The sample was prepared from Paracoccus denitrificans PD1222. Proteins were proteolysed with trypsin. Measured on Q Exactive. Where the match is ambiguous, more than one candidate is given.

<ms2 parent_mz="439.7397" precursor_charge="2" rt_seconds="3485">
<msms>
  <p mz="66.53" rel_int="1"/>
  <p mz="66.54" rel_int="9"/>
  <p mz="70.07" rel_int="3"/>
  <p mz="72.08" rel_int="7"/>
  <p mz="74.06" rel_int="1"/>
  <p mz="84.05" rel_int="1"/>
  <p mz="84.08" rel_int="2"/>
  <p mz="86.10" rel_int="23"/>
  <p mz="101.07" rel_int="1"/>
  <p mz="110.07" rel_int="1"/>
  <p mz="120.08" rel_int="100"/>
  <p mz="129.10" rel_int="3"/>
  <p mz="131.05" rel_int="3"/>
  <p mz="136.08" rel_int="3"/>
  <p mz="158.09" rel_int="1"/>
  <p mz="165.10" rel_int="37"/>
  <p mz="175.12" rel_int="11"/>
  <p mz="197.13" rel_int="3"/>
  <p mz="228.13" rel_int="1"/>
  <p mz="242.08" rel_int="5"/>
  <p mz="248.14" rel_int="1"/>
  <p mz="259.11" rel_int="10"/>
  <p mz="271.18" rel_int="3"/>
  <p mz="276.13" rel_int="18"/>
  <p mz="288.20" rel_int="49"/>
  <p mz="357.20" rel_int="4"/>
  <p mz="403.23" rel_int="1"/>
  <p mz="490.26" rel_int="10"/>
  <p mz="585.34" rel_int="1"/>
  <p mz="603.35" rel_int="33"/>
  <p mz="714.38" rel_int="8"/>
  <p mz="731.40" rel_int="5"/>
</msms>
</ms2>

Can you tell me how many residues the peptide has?
Its length is 7 residues.

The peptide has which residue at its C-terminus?
Arginine, symbol R.

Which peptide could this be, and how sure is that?
1. FQLSDLR (99%)

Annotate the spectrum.
84.05 imm Q-NH3 | 86.10 imm L/I | 101.07 imm Q | 120.08 imm F | 158.09 y(1)-NH3 | 175.12 y(1) | 248.14 a(2) | 259.11 b(2)-NH3 | 271.18 y(2)-NH3 | 276.13 b(2) | 288.20 y(2) | 357.20 y(6)-H2O++ | 403.23 y(3) | 490.26 y(4) | 585.34 y(5)-H2O | 603.35 y(5) | 714.38 y(6)-NH3

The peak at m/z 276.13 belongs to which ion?
You are looking at b(2) at m/z 276.13, which corresponds to the first 2 residues (FQ), charge 1+.

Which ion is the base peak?
m/z 120.08 is labelled imm F, which refers to the immonium ion of phenylalanine.

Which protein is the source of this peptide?
Propionate 3-nitronate monooxygenase (Pden_3785, A1B8K7), residues 5 to 11.

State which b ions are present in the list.
b2.